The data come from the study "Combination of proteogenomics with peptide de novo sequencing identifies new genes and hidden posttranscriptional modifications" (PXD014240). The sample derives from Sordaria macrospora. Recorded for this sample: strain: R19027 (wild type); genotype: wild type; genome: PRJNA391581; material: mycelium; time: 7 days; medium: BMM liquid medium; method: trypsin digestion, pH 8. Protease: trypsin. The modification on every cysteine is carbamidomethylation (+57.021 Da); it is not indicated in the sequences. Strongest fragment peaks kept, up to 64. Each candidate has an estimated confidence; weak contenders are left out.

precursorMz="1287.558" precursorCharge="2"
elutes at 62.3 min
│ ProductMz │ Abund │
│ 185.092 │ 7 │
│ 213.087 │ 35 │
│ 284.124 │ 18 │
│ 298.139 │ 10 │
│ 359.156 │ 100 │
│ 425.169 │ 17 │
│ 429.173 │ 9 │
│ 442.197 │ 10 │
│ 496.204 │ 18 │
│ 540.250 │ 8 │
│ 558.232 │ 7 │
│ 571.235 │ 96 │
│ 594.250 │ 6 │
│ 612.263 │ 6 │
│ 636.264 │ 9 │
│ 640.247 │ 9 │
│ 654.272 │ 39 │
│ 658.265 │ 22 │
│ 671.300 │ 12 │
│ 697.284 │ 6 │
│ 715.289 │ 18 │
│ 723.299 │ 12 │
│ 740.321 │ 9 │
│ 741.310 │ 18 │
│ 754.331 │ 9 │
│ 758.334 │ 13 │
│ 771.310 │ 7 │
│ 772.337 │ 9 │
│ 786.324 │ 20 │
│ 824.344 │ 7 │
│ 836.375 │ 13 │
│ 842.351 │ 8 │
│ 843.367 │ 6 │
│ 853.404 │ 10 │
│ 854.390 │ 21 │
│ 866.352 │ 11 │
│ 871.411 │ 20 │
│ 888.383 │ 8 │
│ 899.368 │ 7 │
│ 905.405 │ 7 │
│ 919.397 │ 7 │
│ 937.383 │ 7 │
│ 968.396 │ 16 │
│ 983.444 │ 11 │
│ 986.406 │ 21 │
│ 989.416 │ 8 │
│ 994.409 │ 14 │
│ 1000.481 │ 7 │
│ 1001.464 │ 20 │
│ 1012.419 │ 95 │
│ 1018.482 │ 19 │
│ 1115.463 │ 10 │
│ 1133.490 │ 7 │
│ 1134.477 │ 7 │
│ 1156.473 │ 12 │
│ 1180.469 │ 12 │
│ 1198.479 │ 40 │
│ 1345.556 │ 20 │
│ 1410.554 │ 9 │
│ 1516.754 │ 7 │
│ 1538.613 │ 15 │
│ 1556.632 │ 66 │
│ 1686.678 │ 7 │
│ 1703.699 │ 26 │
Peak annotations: 359.156 -> y4, 571.235 -> y6, 658.265 -> y7, 715.289 -> y8, 786.324 -> y9, 1012.419 -> y11, 1156.473 -> y13, 1556.632 -> y17, 1703.699 -> y18, 671.300 -> b6, 871.411 -> b8, 1018.482 -> b9, 697.284 -> y8-H2O, 994.409 -> y11-H2O, 1538.613 -> y17-H2O, 654.272 -> b6-NH3, 754.331 -> b7-H2O, 853.404 -> b8-H2O, 854.390 -> b8-NH3, 1000.481 -> b9-H2O, 1001.464 -> b9-NH3, 185.092 -> SP internal, 213.087 -> PD internal, 284.124 -> PDA internal, 298.139 -> PEA internal, 425.169 -> PDPD internal, 429.173 -> ANQD internal, 496.204 -> PDPDA internal
Potential peptides:
  IEANQDTVFPTSDGSPEAGSPDPDAG (0.90)
Mods: none; Theoretical neutral mass: 2573.1041 Da; Intensity explained: 67%; Backbone bonds with an ion: 10 of 25; From protein: Peptidase A1 domain-containing protein (SMACR_07843, A0A8S8ZLD4); Residues: 446-471; Protein's organism: Sordaria macrospora; Measured neutral mass: 2573.101 Da; Cleavage: one end was not made by the enzyme; Order not fixed by the main ion series: I1-D6, T7-V8, P10-D13, G14-S15, P16-E17, P21-D22, P23-G26